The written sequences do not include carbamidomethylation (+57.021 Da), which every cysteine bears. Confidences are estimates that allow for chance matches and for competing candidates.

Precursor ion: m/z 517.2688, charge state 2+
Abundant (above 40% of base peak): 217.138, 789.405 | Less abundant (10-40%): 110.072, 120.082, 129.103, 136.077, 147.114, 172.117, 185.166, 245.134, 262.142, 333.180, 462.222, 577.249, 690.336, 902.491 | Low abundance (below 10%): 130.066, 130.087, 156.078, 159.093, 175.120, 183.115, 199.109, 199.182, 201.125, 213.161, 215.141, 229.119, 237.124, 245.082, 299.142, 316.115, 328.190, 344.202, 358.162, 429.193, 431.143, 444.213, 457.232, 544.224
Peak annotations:
147.114	y1
262.142	y2
333.180	y3
462.222	y4
577.249	y5
690.336	y6
789.405	y7
902.491	y8
245.134	b2
344.202	b3
129.103	y1-H2O
130.087	y1-NH3
444.213	y4-H2O
217.138	a2
185.166	internal-LV-CO
201.125	internal-LD-CO
213.161	internal-LV
229.119	internal-LD
316.115	internal-DEA
328.190	internal-VLD
358.162	internal-LDE
431.143	internal-DEAD
457.232	internal-VLDE
Sequence: MLVLDEADK, firm, 99%
Modified residues: none; Elemental formula: C44H76N10O16S; Error: +6.7 ppm; Backbone bonds with an ion: 8 of 8; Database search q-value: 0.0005; Species: Bombyx mori

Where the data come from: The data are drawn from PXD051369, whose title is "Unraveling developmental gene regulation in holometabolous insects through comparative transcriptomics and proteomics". Sample source (organism): Bombyx mori. Proteolysis was carried out with trypsin. Recorded with HCD fragmentation (instrument: Orbitrap Exploris 480).